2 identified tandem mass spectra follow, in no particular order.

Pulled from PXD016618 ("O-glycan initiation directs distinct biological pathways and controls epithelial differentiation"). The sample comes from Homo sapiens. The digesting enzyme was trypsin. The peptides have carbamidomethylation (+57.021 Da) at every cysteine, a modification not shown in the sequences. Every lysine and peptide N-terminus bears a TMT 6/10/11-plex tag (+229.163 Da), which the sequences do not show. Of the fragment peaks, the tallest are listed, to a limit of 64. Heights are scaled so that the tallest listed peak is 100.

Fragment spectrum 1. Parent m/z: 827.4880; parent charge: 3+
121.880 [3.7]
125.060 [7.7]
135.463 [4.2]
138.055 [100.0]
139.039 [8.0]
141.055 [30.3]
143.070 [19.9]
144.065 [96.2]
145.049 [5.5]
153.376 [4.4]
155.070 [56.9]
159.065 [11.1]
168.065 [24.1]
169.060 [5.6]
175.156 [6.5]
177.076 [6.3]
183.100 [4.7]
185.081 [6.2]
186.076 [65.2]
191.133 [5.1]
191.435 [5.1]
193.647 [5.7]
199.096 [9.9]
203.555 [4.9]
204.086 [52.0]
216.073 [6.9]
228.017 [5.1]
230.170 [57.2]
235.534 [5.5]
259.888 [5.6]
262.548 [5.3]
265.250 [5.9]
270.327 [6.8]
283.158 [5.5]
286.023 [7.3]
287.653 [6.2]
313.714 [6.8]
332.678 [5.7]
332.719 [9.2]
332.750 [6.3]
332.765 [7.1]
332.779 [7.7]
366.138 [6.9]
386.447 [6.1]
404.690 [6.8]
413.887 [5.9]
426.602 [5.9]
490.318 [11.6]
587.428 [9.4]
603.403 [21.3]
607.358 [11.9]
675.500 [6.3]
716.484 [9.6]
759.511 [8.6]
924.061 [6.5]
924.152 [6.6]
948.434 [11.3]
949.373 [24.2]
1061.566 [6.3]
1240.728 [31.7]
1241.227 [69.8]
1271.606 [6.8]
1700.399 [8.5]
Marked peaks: 1241.227 (p 2+ 13C), 230.170 (cleaved tag), 1240.728 (p 2+), 603.403 (y(3)), 607.358 (y(10) 2+), 490.318 (y(2)), 716.484 (y(4)), 587.428 (b(1)), 759.511 (b(3))
Best candidate: KATPYTFPGGTGQIINK
Confidence in the match: highly likely, 90%

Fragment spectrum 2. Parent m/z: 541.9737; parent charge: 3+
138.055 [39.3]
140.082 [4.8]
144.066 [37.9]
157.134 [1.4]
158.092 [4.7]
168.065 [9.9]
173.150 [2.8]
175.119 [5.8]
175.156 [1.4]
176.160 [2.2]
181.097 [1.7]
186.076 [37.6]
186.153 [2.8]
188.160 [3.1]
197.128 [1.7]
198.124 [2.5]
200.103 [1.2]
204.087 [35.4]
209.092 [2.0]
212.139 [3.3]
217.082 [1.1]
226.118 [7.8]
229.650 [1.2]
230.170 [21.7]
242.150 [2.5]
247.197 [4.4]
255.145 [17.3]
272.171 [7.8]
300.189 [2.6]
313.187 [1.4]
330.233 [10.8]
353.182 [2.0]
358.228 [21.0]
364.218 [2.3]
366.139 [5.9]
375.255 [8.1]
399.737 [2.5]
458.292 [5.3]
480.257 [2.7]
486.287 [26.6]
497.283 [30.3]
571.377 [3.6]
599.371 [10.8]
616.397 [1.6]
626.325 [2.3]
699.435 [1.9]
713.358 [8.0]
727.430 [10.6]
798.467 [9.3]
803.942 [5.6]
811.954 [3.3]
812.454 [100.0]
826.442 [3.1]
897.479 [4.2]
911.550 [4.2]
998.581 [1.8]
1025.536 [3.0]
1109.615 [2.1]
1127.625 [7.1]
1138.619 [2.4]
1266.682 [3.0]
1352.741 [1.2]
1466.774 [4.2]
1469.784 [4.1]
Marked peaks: 812.454 (p 2+), 497.283 (y(4)), 486.287 (b(2)), 230.170 (cleaved tag), 358.228 (b(1)), 255.145 (y(2)-NH3), 599.371 (b(3)), 330.233 (a(1)), 727.430 (b(4)), 798.467 (b(5)), 713.358 (y(6)), 272.171 (y(2)), 1127.625 (b(8)), 175.119 (y(1)), 458.292 (a(2)), 158.092 (y(1)-NH3), 911.550 (b(6)), 897.479 (y(8)), 571.377 (a(3)), 826.442 (y(7)), 1025.536 (y(9)), 1266.682 (y(11)), 480.257 (y(4)-NH3), 1138.619 (y(10)), 626.325 (y(5)), 1109.615 (b(8)-H2O), 699.435 (a(4)), 998.581 (b(7)), 313.187 (int. LQA), 1352.741 (b(10))
Best candidate: QQLQALSEPQPR
Confidence in the match: almost certain, 99%